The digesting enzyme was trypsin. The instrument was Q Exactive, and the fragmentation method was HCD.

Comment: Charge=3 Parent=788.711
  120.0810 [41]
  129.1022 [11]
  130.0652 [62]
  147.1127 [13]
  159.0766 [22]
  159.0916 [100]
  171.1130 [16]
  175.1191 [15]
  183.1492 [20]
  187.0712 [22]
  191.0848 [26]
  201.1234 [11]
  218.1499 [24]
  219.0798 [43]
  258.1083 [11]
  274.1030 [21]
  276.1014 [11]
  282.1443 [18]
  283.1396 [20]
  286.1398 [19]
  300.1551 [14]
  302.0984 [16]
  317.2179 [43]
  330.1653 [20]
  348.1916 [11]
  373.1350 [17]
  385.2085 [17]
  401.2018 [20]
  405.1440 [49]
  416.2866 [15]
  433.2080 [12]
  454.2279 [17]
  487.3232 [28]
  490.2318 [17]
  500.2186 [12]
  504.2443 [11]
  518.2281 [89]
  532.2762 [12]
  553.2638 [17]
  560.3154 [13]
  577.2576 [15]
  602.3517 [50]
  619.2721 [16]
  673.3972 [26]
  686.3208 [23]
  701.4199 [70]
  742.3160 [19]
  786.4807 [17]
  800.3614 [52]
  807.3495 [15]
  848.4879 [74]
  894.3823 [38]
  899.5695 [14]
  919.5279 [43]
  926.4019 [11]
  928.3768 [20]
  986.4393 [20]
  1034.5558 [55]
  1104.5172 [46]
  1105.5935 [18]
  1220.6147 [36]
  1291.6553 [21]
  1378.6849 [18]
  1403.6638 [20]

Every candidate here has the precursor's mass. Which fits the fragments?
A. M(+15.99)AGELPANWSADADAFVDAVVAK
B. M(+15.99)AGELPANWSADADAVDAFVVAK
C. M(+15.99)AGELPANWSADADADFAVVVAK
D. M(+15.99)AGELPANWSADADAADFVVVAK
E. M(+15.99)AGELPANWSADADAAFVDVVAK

The answer is A.

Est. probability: 0.99
Explained peaks:
mz,ion
120.0810,Imm-F
129.1022,y1-H2O
147.1127,y1
159.0766,SA internal
159.0916,Imm-W
171.1130,AV internal
187.0712,GE internal
191.0848,a2
201.1234,y2-NH3
218.1499,y2
219.0798,b2
258.1083,AGE internal
274.1030,SAD internal
276.1014,b3
282.1443,GEL-H2O internal
283.1396,PAN internal
286.1398,VDA internal
300.1551,GEL internal
302.0984,DAD internal
317.2179,y3
373.1350,ADAD internal
385.2085,VDAV internal
405.1440,b4
416.2866,y4
433.2080,DAFV internal
454.2279,b5-CH4SO
487.3232,y5
490.2318,a5
500.2186,b5-H2O
518.2281,b5
602.3517,y6
686.3208,b7
701.4199,y7
800.3614,b8
848.4879,y8
919.5279,y9
986.4393,b9
1034.5558,y10
1105.5935,y11
1220.6147,y12
1291.6553,y13
1378.6849,y14